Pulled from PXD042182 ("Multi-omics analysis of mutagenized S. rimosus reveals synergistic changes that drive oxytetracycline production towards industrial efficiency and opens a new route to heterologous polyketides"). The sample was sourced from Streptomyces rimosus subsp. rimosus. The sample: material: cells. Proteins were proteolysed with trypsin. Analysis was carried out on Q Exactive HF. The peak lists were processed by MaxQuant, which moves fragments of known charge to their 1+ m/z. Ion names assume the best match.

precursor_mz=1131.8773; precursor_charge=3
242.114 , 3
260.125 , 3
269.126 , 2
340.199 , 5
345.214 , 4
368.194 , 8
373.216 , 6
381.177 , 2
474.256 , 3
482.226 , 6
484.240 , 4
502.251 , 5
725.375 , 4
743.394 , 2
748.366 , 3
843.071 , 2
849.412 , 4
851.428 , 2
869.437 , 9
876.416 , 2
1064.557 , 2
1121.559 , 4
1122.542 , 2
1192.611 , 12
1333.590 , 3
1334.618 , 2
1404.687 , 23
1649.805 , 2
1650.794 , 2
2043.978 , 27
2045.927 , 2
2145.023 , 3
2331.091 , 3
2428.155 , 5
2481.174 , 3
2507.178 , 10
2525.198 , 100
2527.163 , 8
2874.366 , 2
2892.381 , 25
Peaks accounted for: b3-H2O at 242.114, b3 at 260.125, int. PGGG at 269.126, int. PGGGV at 368.194, y3 at 373.216, int. PPGE at 381.177, a5 at 474.256, int. PPGET at 482.226, b5-H2O at 484.240, b5 at 502.251, y6 at 725.375, b10-H2O at 851.428, b10 at 869.437, y9 at 1064.557, y10 at 1121.559, y11 at 1192.611, y13 at 1404.687, y16 at 1649.805, y20 at 2043.978, y21 at 2145.023, y23 at 2331.091, y24 at 2428.155, y25-H2O at 2507.178, y25 at 2525.198, y30-H2O at 2874.366, y30 at 2892.381
Plausible peptides:
1. TTGLEPGGGVPPGETPPAEGSTPDAGPLETHNPTR (0.90)
PTMs: none
Calculated monoisotopic mass: 3392.6121 Da
Share of listed intensity explained: 86%
Residues the ladder does not order: T1-G3, L4-E5, P6-V10, G13-E14, P16-E19, G20-T22, P23-D24, P27-E29, T30-N32, P33-R35